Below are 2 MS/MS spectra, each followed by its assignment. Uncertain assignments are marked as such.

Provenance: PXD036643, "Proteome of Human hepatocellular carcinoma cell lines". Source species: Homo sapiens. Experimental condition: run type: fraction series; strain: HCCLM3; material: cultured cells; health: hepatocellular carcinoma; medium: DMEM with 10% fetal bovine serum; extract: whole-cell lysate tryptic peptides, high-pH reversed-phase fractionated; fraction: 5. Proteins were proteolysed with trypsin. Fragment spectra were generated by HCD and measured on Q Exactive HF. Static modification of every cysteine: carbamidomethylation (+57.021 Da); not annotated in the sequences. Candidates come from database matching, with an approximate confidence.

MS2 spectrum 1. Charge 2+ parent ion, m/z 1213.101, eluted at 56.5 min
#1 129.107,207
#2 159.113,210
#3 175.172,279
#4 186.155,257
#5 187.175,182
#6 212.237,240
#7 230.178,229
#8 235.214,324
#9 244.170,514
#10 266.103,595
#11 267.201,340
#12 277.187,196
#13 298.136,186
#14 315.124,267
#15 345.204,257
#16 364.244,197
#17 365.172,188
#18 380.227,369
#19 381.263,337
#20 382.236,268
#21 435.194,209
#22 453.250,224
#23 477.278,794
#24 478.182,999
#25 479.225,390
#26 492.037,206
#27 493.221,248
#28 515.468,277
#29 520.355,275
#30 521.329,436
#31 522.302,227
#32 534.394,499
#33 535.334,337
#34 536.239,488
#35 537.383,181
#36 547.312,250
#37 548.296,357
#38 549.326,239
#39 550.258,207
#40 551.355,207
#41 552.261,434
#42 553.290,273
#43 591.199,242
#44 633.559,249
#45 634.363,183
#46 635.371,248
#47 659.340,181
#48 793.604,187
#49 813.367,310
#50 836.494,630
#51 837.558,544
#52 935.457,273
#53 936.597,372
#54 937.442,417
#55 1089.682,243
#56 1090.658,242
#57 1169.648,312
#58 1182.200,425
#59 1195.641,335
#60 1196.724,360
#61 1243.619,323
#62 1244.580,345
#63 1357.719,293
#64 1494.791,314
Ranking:
1. GQEYINNIHLTHSLEECLVR: 60%
2. VPM(+15.99)PSLIAENNCRCPGPVRGGK: 15%
3. something unlisted: 25%
More than one peptide fits the precursor and some of the fragments.
Ions assigned (first sequence): b3 315.12; b4 478.18; y4 547.31; y5-NH3 659.34; y10 1243.62

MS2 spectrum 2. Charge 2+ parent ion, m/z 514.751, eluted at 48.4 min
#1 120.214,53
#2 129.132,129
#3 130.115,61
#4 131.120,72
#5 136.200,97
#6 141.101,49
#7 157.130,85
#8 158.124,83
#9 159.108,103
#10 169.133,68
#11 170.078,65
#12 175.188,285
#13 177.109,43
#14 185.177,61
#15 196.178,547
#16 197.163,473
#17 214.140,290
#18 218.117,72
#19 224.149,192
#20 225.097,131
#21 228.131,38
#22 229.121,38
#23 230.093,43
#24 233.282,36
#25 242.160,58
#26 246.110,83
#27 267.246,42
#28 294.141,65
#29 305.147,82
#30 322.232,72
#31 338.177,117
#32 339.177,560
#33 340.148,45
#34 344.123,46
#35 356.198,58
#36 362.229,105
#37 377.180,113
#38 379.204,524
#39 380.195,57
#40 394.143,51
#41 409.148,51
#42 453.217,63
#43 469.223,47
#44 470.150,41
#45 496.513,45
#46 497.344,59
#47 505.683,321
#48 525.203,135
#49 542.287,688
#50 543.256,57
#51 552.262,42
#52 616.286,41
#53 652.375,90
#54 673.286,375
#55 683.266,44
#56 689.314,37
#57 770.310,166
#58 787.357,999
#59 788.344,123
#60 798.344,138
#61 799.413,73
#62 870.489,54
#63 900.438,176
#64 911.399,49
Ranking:
1. QLNMYGFR: 99%
Calculated monoisotopic mass: 1027.4909 Da | Share of listed intensity explained: 38% | Bond coverage: 5 of 7 | Stretches of unproven order: G6-R8
Ions assigned: b3-H2O 338.18; b3-NH3 339.18; b3 356.20; y3 379.20; NMY internal 409.15; b4-H2O 469.22; y4 542.29; b6-H2O 689.31; y6-NH3 770.31; y6 787.36; y7 900.44